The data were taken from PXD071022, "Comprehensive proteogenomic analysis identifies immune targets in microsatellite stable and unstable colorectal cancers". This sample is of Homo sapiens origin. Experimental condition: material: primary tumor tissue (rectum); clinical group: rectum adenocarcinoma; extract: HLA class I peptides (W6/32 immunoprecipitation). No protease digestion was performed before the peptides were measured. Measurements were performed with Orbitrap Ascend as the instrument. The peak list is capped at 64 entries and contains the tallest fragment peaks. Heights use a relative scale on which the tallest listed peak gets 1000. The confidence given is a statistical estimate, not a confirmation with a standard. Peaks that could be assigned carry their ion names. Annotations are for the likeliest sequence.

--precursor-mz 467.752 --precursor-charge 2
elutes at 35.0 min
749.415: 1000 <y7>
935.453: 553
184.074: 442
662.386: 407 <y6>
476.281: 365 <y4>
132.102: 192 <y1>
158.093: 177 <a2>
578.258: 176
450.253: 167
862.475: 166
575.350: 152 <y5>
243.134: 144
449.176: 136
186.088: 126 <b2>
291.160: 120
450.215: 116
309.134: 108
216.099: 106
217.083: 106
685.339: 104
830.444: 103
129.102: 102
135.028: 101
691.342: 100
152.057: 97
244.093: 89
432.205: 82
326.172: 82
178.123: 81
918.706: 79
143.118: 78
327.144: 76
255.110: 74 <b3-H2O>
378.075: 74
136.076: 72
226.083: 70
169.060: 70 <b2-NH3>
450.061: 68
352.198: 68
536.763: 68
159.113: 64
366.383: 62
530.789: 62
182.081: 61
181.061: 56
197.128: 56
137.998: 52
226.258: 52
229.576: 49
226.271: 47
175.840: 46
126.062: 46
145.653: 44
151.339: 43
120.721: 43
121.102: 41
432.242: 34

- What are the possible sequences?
  NASSVSTRL (99%)

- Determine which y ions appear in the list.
  y1, y4, y5, y6 and y7.